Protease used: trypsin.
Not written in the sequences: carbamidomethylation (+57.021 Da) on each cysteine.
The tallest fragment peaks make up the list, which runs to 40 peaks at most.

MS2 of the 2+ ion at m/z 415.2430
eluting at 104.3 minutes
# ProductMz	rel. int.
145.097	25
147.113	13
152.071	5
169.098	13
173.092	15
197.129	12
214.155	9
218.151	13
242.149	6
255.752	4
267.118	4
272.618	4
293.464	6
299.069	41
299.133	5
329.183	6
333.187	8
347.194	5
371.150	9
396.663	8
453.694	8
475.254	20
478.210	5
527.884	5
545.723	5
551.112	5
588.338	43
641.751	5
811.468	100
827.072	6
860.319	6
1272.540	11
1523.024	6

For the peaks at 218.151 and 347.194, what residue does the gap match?
A difference of 129.043 is observed; it matches glutamate (E), residue mass 129.043.

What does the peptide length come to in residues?
7 residues in total.

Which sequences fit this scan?
QILQEAK [0.99]

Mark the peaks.
147.11 -> y(1), 218.15 -> y(2), 347.19 -> y(3), 475.25 -> y(4), 588.34 -> y(5), 242.15 -> b(2), 329.18 -> y(3)-H2O, 214.16 -> a(2)

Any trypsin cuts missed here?
Missed cleavages: none.

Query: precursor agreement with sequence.
The m/z calculates to 415.2425, so the error is +1.1 ppm.

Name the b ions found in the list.
b2.